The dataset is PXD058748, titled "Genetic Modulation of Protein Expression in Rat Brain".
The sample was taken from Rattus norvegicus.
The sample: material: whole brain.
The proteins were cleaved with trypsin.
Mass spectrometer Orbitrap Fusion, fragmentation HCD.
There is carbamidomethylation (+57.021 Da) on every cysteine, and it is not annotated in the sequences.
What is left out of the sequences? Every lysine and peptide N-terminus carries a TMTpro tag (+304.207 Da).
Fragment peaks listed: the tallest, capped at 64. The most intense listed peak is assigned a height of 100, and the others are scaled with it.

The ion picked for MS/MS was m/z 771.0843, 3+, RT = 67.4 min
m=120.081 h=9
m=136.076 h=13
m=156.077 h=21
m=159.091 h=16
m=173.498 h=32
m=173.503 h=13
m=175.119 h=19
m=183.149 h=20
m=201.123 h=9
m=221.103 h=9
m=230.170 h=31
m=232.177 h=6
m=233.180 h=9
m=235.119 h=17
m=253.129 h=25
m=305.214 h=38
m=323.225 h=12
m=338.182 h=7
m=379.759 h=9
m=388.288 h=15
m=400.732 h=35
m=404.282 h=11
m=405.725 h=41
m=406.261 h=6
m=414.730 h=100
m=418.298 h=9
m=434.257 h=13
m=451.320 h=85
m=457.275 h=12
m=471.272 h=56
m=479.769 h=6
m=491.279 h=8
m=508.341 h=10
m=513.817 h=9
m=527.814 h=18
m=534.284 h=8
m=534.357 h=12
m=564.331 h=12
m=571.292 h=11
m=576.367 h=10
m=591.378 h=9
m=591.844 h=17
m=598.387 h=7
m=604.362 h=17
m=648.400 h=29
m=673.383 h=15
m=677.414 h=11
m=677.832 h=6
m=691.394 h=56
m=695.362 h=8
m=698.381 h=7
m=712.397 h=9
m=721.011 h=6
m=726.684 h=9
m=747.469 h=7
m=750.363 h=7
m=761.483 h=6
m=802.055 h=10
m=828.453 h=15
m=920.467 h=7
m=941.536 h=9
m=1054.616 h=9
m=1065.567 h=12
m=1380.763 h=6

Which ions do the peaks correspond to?
451.32 -> y1 +K; 712.40 -> y4 +GGM(ox); 434.26 -> b1 +E; 491.28 -> b2 +G; 604.36 -> b3 +I; 691.39 -> b4 +S; 828.45 -> b5 +H; 414.73 -> b5^2; 941.54 -> b6 +L; 471.27 -> b6^2; 1054.62 -> b7 +I; 527.81 -> b7^2; 591.84 -> b8^2 +Q; 534.36 -> y2-CH4SO; 591.38 -> y3-CH4SO; 648.40 -> y4-CH4SO; 761.48 -> y5-CH4SO; 1065.57 -> y8-CH4SO; 673.38 -> b4-H2O; 405.73 -> b5-H2O^2; 406.26 -> a1; 576.37 -> a3; 201.12 -> int. IS; 338.18 -> int. ISH; 305.21 -> tag ion

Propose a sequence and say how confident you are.
EGISHLIQSCGLGGM(ox)K, probability 99%

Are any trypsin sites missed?
None.

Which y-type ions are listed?
y1 and y4.

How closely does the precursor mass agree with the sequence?
Theoretical m/z = 771.0846, thus error = -0.5 ppm.

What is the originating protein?
RCG27287, isoform CRA_a (Slc12a6, A6HP46), residues 837 to 852.